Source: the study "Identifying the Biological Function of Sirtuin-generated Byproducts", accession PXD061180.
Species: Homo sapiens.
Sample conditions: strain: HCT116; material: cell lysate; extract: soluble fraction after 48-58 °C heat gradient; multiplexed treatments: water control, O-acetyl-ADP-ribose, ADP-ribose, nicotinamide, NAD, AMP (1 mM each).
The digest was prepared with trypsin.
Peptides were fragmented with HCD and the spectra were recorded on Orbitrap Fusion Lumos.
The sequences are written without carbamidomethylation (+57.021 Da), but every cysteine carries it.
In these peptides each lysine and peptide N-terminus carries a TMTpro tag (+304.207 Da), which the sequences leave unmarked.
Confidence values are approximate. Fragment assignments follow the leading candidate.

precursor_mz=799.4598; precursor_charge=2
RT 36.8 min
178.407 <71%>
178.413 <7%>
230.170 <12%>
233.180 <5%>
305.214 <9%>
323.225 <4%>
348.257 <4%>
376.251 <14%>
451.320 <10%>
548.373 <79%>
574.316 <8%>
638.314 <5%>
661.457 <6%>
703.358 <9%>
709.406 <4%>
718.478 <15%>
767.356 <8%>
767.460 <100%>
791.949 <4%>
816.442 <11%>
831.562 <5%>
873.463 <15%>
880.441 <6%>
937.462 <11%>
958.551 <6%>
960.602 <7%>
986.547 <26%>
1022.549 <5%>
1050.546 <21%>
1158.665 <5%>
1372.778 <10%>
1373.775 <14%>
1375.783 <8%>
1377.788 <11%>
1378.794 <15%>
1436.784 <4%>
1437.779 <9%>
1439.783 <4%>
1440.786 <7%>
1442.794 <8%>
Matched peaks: 451.320 y1+ +K, 548.373 y2+ +P, 661.457 y3+ +L, 718.478 y4+ +G, 831.562 y5+ +I, 960.602 y6+ +E, 376.251 b1+ +A, 638.314 b3+ +M(+15.99)D, 767.356 b4+ +E, 880.441 b5+ +I, 937.462 b6+ +G, 1050.546 b7+ +L, 1158.665 y8-CH4SO+, 574.316 b3-CH4SO+, 703.358 b4-CH4SO+, 816.442 b5-CH4SO+, 873.463 b6-CH4SO+, 986.547 b7-CH4SO+, 348.257 a1+, 1022.549 a7+, 767.460 precursor-CH4SO++, 305.214 intact tag
Best hit: AM(+15.99)DEIGLPK
Confidence in the match: high
Other possibilities: none in contention
Mods: oxidation on M2
Molecular formula: C58[13C]14H122N12[15N]4O21S
Calculated monoisotopic mass: 1596.9042 Da
Explained intensity: 65%
Backbone bonds with an ion: 7 of 8
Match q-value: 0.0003
Source protein: Ras GTPase-activating-like protein IQGAP1 (IQGAP1, P46940)
Location: 122-130
Organism: Homo sapiens
Observed mass: 1596.905 Da
Peptide ends: one end was not made by the enzyme